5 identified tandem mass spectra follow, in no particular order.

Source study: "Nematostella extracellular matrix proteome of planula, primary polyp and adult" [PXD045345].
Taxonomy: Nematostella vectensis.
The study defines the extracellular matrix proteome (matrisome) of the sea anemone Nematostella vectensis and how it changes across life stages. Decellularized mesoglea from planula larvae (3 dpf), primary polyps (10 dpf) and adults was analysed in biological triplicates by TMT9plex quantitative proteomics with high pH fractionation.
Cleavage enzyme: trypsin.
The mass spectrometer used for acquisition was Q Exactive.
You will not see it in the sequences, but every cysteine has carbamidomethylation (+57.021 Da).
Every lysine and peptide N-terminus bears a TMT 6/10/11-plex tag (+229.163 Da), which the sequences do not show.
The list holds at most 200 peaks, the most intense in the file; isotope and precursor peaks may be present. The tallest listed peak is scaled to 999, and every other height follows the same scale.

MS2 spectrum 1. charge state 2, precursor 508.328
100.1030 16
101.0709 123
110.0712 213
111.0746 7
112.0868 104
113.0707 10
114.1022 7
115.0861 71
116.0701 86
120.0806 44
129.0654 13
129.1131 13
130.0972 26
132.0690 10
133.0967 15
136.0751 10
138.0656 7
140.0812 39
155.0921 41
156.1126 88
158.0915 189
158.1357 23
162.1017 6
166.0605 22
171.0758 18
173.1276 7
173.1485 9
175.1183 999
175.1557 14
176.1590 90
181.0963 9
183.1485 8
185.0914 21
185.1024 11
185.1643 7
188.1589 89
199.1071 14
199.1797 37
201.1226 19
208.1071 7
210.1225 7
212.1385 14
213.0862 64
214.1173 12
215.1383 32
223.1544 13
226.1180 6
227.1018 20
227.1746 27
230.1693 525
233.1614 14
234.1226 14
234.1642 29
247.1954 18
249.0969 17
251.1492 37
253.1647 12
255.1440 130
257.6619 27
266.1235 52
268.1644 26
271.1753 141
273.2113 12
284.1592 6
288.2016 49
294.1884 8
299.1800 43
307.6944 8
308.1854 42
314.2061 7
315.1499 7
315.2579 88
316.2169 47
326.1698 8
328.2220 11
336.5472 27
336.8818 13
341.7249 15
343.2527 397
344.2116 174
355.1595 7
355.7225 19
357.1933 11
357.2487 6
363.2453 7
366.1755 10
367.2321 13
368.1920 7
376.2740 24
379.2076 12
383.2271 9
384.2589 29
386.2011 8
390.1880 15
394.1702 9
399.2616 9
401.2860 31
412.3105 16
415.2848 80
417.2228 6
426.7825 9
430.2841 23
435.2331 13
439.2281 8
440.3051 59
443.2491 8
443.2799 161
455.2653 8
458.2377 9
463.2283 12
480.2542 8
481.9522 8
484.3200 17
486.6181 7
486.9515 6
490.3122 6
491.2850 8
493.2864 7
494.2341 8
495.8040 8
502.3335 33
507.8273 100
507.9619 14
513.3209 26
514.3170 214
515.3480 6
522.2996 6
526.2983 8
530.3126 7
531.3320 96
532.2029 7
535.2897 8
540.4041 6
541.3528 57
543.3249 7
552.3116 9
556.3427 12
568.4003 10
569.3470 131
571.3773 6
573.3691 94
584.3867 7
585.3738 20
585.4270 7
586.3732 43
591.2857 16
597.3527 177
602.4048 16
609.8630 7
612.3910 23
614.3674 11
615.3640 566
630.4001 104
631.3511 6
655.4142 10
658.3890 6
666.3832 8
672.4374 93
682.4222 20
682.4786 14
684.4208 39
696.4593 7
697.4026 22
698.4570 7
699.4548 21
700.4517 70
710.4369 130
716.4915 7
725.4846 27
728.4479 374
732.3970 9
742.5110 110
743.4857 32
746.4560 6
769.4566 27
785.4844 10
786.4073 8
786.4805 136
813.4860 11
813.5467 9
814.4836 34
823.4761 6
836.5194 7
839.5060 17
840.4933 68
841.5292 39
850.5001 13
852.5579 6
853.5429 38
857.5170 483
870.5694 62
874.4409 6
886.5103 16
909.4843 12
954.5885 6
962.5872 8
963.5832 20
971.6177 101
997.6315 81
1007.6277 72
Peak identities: 175.1183 = y1 +R | 288.2016 = y2 +I | 401.2860 = y3 +L | 502.3335 = y4 +T | 573.3691 = y5 +A | 672.4374 = y6 +V | 344.2116 = b1 +N | 443.2799 = b2 +V | 514.3170 = b3 +A | 615.3640 = b4 +T | 728.4479 = b5 +L | 841.5292 = b6 +I | 158.0915 = y1-NH3 | 271.1753 = y2-NH3 | 384.2589 = y3-NH3 | 484.3200 = y4-H2O | 556.3427 = y5-NH3 | 655.4142 = y6-NH3 | 597.3527 = b4-H2O | 710.4369 = b5-H2O | 316.2169 = a1 | 415.2848 = a2 | 700.4517 = a5 | 199.1797 = int LI-CO | 215.1383 = int TL | 227.1746 = int LI | 328.2220 = int TLI | 399.2616 = int ATLI | 112.0868 = Imm-R-NH3 | 129.1131 = Imm-R | 230.1693 = tag ion
Sequences that fit:
  NVATLIR (near certain)

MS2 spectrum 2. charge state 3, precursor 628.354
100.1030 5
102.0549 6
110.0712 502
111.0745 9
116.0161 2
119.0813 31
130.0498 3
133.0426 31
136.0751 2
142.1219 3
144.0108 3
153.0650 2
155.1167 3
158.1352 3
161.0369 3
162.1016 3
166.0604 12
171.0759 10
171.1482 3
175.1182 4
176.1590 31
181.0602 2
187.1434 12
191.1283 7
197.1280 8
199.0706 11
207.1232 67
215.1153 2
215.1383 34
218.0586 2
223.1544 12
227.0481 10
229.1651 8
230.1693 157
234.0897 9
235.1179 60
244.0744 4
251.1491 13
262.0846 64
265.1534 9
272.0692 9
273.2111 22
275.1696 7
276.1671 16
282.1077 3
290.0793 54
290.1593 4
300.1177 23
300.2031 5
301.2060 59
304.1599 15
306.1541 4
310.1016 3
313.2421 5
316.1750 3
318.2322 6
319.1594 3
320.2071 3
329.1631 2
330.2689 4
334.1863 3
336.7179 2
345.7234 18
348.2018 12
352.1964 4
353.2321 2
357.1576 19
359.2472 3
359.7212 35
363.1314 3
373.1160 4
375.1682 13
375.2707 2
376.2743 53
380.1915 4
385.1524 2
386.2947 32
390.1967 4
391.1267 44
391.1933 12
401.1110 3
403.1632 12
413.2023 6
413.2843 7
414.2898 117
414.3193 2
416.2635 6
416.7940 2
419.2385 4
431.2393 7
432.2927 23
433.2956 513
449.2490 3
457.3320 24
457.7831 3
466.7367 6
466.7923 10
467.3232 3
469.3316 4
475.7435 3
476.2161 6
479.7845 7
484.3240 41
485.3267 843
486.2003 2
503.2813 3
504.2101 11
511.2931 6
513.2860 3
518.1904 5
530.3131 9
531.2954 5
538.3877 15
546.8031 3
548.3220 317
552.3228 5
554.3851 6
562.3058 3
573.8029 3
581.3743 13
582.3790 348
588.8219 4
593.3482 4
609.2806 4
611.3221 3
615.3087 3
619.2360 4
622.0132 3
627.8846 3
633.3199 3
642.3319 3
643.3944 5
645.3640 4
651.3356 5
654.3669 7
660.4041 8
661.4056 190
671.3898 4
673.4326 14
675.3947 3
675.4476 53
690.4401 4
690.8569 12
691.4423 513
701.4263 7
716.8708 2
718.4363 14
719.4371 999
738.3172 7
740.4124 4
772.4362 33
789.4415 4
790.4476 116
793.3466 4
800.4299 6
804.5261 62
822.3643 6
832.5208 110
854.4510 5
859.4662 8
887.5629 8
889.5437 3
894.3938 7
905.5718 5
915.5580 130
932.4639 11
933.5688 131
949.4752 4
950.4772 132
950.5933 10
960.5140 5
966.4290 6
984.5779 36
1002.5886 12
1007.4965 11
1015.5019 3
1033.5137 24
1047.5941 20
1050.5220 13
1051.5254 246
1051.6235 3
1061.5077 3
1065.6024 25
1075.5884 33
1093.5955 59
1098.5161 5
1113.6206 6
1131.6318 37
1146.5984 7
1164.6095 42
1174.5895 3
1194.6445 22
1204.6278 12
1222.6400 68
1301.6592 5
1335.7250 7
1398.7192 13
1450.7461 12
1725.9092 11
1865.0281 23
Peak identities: 376.2743 = y1 +K | 433.2956 = y2 +G | 548.3220 = y3 +D | 661.4056 = y4 +I | 790.4476 = y5 +E | 950.4772 = y6 +C | 475.7435 = y6(2+) | 1051.5254 = y7 +T | 1164.6095 = y8 +I | 1301.6592 = y9 +H | 651.3356 = y9(2+) | 1398.7192 = y10 +P | 301.2060 = b1 +A | 414.2898 = b2 +L | 485.3267 = b3 +A | 582.3790 = b4 +P | 719.4371 = b5 +H | 832.5208 = b6 +I | 933.5688 = b7 +T | 1093.5955 = b8 +C | 1222.6400 = b9 +E | 1335.7250 = b10 +I | 1450.7461 = b11 +D | 359.2472 = y1-NH3 | 530.3131 = y3-H2O | 531.2954 = y3-NH3 | 643.3944 = y4-H2O | 772.4362 = y5-H2O | 932.4639 = y6-H2O | 466.7367 = y6-H2O(2+) | 1033.5137 = y7-H2O | 1146.5984 = y8-H2O | 573.8029 = y8-H2O(2+) | 642.3319 = y9-H2O(2+) | 690.8569 = y10-H2O(2+) | 701.4263 = b5-H2O | 915.5580 = b7-H2O | 1075.5884 = b8-H2O | 1204.6278 = b9-H2O | 716.8708 = b11-H2O(2+) | 273.2111 = a1 | 386.2947 = a2 | 457.3320 = a3 | 554.3851 = a4 | 691.4423 = a5 | 804.5261 = a6 | 905.5718 = a7 | 1065.6024 = a8 | 1194.6445 = a9 | 187.1434 = int IT-CO | 197.1280 = int IT-H2O | 207.1232 = int PH-CO | 215.1383 = int IT | 223.1544 = int HI-CO | 234.0897 = int TC-CO | 235.1179 = int PH | 244.0744 = int TC-H2O | 251.1491 = int HI | 262.0846 = int TC | 272.0692 = int CE-H2O | 290.0793 = int CE | 306.1541 = int APH | 334.1863 = int HIT-H2O | 348.2018 = int PHI | 352.1964 = int HIT | 357.1576 = int ITC-H2O | 373.1160 = int TCE-H2O | 375.1682 = int ITC | 385.1524 = int CEI-H2O | 391.1267 = int TCE | 403.1632 = int CEI | 419.2385 = int LAPH | 449.2490 = int PHIT | 504.2101 = int ITCE | 518.1904 = int CEID | 609.2806 = int PHITC | 738.3172 = int PHITCE | 102.0549 = Imm-E | 110.0712 = Imm-H | 133.0426 = Imm-C(cam) | 230.1693 = tag ion | 111.0745 = Imm-H isotope
Sequences that fit:
  ALAPHITCEIDGK (near certain)

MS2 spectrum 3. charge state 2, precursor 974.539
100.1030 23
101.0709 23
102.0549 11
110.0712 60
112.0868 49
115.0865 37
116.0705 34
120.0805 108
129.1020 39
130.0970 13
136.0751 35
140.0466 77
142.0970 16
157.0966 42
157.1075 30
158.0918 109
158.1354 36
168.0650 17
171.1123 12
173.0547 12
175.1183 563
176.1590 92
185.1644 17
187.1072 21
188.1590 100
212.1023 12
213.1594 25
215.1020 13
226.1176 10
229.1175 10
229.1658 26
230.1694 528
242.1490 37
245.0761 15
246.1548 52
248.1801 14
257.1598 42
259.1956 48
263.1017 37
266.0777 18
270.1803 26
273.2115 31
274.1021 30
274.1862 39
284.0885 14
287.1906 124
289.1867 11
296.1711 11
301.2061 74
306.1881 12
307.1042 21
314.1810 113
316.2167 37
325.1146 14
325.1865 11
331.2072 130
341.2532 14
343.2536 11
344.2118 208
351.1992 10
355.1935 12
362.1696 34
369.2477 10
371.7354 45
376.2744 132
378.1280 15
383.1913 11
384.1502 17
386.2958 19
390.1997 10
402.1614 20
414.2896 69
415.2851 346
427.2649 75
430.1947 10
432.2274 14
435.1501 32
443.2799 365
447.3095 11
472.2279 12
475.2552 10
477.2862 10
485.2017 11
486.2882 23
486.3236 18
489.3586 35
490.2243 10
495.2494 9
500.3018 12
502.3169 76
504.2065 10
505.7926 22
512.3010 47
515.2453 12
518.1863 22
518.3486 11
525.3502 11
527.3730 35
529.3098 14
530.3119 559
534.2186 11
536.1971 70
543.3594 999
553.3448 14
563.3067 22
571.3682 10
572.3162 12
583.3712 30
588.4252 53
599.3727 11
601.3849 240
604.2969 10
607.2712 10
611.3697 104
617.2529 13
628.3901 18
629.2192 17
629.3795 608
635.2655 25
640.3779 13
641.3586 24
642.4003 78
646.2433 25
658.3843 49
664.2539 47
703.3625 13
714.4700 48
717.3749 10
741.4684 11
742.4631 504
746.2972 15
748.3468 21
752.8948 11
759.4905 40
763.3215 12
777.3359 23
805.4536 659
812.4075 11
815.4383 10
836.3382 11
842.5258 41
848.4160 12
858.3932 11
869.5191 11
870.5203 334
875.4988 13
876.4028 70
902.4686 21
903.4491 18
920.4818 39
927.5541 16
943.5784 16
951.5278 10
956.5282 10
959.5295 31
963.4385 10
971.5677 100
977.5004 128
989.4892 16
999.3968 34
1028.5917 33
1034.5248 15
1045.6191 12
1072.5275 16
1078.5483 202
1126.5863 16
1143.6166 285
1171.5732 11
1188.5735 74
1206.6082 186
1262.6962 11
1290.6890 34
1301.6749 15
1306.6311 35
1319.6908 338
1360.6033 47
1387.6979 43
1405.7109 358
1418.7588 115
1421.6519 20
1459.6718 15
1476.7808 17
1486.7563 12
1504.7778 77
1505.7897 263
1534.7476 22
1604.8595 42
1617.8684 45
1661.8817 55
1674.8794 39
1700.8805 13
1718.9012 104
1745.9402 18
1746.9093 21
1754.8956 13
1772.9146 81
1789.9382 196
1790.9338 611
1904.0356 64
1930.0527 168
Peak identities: 175.1183 = y1 +R | 274.1862 = y2 +V | 331.2072 = y3 +G | 543.3594 = y5 +VI | 658.3843 = y6 +D | 805.4536 = y7 +F | 920.4818 = y8 +D | 977.5004 = y9 +G | 1078.5483 = y10 +T | 1206.6082 = y11 +Q | 1319.6908 = y12 +I | 1418.7588 = y13 +V | 1505.7897 = y14 +S | 1604.8595 = y15 +V | 1661.8817 = y16 +G | 287.1906 = b1 +G | 344.2118 = b2 +G | 443.2799 = b3 +V | 530.3119 = b4 +S | 629.3795 = b5 +V | 742.4631 = b6 +I | 870.5203 = b7 +Q | 971.5677 = b8 +T | 1028.5917 = b9 +G | 1143.6166 = b10 +D | 1290.6890 = b11 +F | 1405.7109 = b12 +D | 1504.7778 = b13 +V | 1617.8684 = b14 +I | 1674.8794 = b15 +G | 157.1075 = y1-H2O | 158.0918 = y1-NH3 | 257.1598 = y2-NH3 | 314.1810 = y3-NH3 | 427.2649 = y4-NH3 | 640.3779 = y6-H2O | 641.3586 = y6-NH3 | 902.4686 = y8-H2O | 903.4491 = y8-NH3 | 1301.6749 = y12-H2O | 512.3010 = b4-H2O | 611.3697 = b5-H2O | 1126.5863 = b10-NH3 | 1387.6979 = b12-H2O | 1486.7563 = b13-H2O | 259.1956 = a1 | 316.2167 = a2 | 415.2851 = a3 | 502.3169 = a4 | 601.3849 = a5 | 714.4700 = a6 | 842.5258 = a7 | 943.5784 = a8 | 1262.6962 = a11 | 1476.7808 = a13 | 129.1020 = int GV-CO | 157.0966 = int GV | 171.1123 = int IG | 173.0547 = int GD | 185.1644 = int VI-CO | 187.1072 = int VS | 213.1594 = int VI | 215.1020 = int DV | 242.1490 = int IQ | 263.1017 = int DF | 270.1803 = int VIG | 274.1021 = int TGD | 362.1696 = int FDV | 369.2477 = int VIGV | 378.1280 = int DFD | 402.1614 = int QTGD | 435.1501 = int GDFD | 475.2552 = int FDVI | 101.0709 = Imm-Q | 112.0868 = Imm-R-NH3 | 120.0805 = Imm-F | 230.1694 = tag ion
Sequences that fit:
  GGVSVIQTGDFDVIGVR (near certain)

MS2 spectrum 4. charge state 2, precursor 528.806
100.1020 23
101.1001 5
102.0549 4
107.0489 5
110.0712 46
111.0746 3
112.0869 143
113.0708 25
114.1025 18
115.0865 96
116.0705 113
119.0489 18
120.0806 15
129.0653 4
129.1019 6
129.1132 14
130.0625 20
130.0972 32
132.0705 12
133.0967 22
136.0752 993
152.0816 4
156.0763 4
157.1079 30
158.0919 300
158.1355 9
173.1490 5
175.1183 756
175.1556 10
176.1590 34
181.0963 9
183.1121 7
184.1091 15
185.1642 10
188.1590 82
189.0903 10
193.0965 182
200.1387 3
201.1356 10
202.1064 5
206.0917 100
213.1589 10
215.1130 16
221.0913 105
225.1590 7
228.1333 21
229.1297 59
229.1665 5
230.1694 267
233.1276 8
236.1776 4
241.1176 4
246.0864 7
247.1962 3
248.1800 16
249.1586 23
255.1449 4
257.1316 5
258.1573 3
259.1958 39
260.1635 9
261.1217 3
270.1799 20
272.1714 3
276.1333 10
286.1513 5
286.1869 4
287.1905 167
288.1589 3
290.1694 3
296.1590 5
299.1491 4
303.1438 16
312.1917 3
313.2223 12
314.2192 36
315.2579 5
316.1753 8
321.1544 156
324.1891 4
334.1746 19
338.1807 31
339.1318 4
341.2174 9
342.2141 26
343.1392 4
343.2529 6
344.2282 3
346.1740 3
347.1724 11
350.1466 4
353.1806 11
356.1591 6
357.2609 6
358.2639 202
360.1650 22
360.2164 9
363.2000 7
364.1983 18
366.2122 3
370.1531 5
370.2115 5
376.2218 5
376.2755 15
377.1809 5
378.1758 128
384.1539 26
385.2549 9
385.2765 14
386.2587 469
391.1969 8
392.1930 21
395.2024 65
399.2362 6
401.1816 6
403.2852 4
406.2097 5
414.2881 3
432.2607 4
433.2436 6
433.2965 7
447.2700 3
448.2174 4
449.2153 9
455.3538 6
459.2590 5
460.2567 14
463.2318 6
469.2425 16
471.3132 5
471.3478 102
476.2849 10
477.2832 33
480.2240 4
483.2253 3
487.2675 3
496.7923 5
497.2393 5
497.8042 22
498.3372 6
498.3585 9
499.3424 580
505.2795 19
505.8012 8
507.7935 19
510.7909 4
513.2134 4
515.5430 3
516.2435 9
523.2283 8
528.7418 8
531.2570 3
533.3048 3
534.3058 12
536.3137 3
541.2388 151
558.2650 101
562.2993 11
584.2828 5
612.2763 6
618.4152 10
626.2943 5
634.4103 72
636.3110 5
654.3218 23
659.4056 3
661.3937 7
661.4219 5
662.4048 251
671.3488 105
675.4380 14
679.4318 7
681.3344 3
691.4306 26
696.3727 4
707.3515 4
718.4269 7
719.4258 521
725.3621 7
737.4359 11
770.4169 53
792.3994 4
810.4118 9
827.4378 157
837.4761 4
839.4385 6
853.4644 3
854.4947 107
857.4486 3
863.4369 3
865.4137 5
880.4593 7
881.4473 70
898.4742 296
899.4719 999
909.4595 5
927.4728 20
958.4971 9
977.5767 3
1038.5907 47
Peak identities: 175.1183 = y1 +R | 338.1807 = y2 +Y | 395.2024 = y3 +G | 558.2650 = y4 +Y | 671.3488 = y5 +I | 770.4169 = y6 +V | 287.1905 = b1 +G | 386.2587 = b2 +V | 499.3424 = b3 +I | 662.4048 = b4 +Y | 719.4258 = b5 +G | 157.1079 = y1-H2O | 158.0919 = y1-NH3 | 321.1544 = y2-NH3 | 378.1758 = y3-NH3 | 541.2388 = y4-NH3 | 654.3218 = y5-NH3 | 259.1958 = a1 | 358.2639 = a2 | 471.3478 = a3 | 634.4103 = a4 | 691.4306 = a5 | 185.1642 = int VI-CO | 193.0965 = int YG-CO | 213.1589 = int VI | 221.0913 = int YG | 334.1746 = int IYG | 376.2218 = int VIY | 384.1539 = int YGY | 433.2436 = int VIYG | 497.2393 = int IYGY | 112.0869 = Imm-R-NH3 | 129.1132 = Imm-R | 136.0752 = Imm-Y | 230.1694 = tag ion
Sequences that fit:
  GVIYGYR (near certain)

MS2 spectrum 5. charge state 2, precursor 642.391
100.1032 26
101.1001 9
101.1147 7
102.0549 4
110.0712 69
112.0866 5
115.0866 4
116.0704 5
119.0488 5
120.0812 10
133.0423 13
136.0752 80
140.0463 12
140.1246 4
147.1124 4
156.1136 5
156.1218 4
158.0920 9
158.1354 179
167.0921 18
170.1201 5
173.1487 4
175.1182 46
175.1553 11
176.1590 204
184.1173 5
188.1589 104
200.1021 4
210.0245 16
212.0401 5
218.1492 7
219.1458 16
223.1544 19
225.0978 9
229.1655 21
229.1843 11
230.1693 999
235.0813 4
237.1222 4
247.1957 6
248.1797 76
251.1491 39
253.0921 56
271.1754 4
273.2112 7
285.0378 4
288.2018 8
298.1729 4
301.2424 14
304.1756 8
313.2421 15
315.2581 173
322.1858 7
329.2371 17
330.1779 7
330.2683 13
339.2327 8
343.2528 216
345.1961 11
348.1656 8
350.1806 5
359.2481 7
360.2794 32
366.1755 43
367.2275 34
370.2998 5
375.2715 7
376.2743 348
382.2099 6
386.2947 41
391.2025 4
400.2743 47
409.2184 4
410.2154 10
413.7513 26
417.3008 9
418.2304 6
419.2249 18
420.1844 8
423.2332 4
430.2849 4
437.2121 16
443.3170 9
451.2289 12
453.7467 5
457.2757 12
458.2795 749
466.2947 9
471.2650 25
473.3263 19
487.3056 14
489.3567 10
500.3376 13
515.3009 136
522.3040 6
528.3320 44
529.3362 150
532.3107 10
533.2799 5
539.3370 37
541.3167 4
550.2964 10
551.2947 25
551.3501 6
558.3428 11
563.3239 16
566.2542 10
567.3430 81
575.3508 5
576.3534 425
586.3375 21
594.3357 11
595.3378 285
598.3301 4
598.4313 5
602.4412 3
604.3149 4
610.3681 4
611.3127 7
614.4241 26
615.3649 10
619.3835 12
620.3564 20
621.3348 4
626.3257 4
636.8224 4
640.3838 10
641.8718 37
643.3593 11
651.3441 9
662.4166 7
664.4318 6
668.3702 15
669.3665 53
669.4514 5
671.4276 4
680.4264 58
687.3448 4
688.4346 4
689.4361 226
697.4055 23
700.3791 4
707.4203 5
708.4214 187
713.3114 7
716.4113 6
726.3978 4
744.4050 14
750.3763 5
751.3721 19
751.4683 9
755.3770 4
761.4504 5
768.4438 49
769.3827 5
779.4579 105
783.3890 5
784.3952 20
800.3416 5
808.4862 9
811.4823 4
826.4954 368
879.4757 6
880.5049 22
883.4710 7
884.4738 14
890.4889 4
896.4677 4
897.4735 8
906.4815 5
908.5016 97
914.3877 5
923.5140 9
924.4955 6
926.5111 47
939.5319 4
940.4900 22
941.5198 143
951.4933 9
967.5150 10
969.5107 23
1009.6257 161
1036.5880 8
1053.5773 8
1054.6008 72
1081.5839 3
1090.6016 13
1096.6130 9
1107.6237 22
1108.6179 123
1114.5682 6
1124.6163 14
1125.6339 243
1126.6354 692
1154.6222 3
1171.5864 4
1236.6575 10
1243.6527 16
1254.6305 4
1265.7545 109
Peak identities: 376.2743 = y1 +K | 576.3534 = y3 +AE | 689.4361 = y4 +L | 826.4954 = y5 +H | 413.7513 = y5(2+) | 941.5198 = y6 +D | 471.2650 = y6(2+) | 343.2528 = b1 +L | 458.2795 = b2 +D | 595.3378 = b3 +H | 708.4214 = b4 +L | 779.4579 = b5 +A | 908.5016 = b6 +E | 359.2481 = y1-NH3 | 487.3056 = y2-H2O | 558.3428 = y3-H2O | 671.4276 = y4-H2O | 808.4862 = y5-H2O | 923.5140 = y6-H2O | 924.4955 = y6-NH3 | 761.4504 = b5-H2O | 890.4889 = b6-H2O | 315.2581 = a1 | 430.2849 = a2 | 567.3430 = a3 | 680.4264 = a4 | 751.4683 = a5 | 880.5049 = a6 | 223.1544 = int HL-CO | 225.0978 = int DH-CO | 251.1491 = int HL | 253.0921 = int DH | 322.1858 = int HLA | 366.1755 = int DHL | 437.2121 = int DHLA | 451.2289 = int HLAE | 102.0549 = Imm-E | 110.0712 = Imm-H | 230.1693 = tag ion
Sequences that fit:
  LDHLAEK (near certain)